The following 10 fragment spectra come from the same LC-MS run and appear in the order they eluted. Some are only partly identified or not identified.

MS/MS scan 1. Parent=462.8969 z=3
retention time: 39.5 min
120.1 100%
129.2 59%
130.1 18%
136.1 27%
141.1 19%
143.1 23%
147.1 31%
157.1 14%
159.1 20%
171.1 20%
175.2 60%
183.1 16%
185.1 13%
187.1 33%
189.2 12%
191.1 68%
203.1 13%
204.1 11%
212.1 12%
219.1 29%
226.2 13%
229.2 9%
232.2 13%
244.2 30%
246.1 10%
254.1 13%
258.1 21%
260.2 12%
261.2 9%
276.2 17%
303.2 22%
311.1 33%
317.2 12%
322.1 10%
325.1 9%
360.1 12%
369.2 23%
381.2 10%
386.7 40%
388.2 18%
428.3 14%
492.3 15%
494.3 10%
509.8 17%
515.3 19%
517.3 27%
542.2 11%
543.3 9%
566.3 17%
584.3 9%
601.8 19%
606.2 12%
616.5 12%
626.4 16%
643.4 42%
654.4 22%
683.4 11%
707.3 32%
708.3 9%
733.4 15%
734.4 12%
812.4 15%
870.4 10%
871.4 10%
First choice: none found

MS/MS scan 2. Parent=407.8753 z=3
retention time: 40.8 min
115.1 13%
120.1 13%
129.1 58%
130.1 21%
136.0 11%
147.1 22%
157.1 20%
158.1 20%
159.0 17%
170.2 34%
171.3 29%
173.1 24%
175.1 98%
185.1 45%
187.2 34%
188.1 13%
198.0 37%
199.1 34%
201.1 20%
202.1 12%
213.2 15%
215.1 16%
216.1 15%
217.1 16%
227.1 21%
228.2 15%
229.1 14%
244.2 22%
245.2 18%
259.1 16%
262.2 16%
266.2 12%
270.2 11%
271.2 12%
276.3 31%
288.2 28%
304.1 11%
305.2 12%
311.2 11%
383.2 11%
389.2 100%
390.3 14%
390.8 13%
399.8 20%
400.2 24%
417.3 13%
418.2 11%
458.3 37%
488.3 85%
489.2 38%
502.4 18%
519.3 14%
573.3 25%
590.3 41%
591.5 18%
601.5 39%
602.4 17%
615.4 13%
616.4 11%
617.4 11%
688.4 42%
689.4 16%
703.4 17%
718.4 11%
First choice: none found

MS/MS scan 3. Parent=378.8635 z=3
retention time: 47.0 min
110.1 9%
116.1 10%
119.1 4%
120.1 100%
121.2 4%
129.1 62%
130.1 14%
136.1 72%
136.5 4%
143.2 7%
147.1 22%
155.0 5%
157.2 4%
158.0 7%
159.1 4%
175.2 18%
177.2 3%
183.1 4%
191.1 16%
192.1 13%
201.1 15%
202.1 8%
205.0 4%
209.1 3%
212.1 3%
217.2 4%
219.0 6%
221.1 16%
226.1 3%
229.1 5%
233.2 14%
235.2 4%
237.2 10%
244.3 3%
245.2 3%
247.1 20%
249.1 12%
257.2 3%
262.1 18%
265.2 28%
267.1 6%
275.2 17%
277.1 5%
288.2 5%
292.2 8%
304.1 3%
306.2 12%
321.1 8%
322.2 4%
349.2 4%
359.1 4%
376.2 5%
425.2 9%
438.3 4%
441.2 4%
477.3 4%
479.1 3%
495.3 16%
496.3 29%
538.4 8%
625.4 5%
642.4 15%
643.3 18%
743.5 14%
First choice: none found

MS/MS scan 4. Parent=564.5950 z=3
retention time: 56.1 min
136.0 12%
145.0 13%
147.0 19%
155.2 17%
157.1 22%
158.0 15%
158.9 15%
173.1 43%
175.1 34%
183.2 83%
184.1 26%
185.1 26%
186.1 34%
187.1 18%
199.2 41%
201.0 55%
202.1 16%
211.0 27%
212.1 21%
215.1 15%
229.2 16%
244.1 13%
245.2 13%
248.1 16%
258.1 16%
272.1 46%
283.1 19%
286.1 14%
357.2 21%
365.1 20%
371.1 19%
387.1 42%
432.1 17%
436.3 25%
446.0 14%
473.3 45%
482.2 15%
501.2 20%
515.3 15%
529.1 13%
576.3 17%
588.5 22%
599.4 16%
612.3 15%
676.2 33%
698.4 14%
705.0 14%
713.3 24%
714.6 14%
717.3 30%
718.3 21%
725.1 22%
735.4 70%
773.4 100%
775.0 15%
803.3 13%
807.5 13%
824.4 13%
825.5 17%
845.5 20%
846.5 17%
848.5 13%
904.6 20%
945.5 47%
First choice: no peptide assigned

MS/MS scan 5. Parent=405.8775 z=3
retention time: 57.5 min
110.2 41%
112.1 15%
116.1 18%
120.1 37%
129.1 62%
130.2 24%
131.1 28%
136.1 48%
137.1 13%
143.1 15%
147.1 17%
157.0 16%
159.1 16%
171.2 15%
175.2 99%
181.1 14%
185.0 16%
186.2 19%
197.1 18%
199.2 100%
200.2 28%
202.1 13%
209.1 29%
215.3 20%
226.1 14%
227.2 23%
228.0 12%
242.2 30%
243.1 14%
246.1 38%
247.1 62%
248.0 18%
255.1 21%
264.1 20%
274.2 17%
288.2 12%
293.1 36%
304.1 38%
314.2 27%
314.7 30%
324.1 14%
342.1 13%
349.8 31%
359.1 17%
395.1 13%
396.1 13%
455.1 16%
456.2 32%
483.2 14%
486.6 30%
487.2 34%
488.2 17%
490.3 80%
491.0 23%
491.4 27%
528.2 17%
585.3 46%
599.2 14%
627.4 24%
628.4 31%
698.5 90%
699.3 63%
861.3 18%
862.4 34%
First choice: LIQYAHWER
Confidence: 95%
Mods: none
Precursor mass error: -7.4 ppm
Taxon: Prymnesium parvum
Fragment annotation: a2 at 199.2, y1 at 175.2, y5 at 698.5, y3 at 490.3, imm(Y) at 136.1, imm(H) at 110.2, y2 at 304.1, y5²⁺ at 349.8, y4²⁺ at 314.2, y4 at 627.4, b2 at 227.2, y6 at 861.3, imm(W) at 159.1, y6³⁺ at 288.2

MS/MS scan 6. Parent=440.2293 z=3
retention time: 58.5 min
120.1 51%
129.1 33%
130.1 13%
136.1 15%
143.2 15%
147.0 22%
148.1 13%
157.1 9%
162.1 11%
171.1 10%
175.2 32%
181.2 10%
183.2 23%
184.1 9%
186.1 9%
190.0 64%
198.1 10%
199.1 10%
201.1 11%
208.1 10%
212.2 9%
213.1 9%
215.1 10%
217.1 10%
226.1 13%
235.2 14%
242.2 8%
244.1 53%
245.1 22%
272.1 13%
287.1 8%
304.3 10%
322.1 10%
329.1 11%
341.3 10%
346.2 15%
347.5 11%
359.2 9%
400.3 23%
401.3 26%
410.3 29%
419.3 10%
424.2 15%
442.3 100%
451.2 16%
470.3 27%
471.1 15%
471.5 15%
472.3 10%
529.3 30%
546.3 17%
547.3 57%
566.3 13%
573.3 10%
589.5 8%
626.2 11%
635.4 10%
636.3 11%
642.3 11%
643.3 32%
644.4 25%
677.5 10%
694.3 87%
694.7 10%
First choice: no confident match

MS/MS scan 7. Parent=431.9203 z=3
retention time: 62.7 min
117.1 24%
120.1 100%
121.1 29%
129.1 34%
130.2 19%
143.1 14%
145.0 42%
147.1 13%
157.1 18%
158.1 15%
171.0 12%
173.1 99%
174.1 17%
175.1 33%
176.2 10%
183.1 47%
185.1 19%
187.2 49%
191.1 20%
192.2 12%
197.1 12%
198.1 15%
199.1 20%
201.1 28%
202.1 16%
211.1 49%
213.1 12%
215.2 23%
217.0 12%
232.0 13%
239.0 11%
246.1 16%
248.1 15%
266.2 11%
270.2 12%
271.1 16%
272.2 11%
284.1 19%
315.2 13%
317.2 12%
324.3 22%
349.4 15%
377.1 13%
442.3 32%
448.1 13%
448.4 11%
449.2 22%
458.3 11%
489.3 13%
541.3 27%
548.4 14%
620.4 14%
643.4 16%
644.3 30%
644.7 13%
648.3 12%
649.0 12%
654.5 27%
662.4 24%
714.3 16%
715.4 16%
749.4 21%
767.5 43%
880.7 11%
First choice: GSATPLLLVGTHK
Confidence: 99%
Mods: none
Precursor mass error: -4.8 ppm
Fragment annotation: y7 at 767.5, b2 at 145.0, y1-H2O at 129.1, y4 at 442.3, y6 at 654.5, y5 at 541.3, a2 at 117.1, y2 at 284.1, b3-H2O at 198.1, y1 at 147.1, b8²⁺ at 377.1, y9²⁺ at 489.3, b4 at 317.2

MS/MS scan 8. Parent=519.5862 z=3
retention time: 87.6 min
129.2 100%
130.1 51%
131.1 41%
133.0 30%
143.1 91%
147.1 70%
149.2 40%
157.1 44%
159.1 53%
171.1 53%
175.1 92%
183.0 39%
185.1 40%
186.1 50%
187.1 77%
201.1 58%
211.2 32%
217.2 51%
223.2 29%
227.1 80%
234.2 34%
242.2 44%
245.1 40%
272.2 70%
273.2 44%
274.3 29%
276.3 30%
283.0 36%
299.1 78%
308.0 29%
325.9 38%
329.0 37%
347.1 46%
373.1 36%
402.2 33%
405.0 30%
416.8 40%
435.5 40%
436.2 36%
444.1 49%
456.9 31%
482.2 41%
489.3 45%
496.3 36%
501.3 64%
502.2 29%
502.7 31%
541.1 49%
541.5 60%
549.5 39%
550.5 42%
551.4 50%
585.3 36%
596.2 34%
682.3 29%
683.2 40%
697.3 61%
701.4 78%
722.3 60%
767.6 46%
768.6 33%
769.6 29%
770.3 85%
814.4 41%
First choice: no peptide assigned

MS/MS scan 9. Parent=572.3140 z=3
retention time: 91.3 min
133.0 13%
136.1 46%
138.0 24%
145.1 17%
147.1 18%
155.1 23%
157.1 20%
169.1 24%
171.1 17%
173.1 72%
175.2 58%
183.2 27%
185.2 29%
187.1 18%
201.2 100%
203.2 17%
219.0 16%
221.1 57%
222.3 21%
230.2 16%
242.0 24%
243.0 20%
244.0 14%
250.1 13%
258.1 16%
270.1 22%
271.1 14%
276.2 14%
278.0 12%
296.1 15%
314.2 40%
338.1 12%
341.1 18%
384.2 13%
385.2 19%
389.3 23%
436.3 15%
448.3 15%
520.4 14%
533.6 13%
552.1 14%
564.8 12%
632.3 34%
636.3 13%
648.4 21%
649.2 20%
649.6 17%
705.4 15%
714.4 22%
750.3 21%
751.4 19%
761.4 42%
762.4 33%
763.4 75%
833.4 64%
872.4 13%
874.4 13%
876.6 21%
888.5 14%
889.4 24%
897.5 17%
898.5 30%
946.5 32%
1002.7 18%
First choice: unassigned

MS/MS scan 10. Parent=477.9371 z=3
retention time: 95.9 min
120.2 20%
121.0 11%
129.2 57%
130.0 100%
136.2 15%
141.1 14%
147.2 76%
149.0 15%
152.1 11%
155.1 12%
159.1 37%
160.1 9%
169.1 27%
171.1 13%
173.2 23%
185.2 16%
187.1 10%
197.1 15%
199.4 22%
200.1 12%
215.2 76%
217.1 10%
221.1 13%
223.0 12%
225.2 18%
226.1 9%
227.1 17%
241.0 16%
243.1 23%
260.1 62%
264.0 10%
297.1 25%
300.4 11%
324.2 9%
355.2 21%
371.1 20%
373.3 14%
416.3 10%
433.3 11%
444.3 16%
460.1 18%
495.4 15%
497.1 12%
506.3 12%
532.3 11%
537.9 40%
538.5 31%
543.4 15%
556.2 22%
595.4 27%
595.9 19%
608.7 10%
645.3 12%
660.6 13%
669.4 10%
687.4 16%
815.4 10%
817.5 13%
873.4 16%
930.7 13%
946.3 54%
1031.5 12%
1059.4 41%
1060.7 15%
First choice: LEDMRFPVALLK
Confidence: 98%
Mods: none
Precursor mass error: -4.2 ppm
Taxon: Prymnesium parvum
Fragment annotation: y1 at 147.2, a2 at 215.2, y2 at 260.1, y1-H2O at 129.2, b9 at 1059.4, y9²⁺ at 537.9, y10²⁺ at 595.4, b2 at 243.1, y3-H2O at 355.2, y4 at 444.3, y5 at 543.4, y3 at 373.3, b5 at 645.3

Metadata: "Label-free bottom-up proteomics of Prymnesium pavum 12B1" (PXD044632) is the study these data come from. Species sampled: Prymnesium parvum. Cleaved with trypsin. Fragmentation: HCD; instrument: Orbitrap Fusion. Fragment m/z values are accurate only to about 0.5.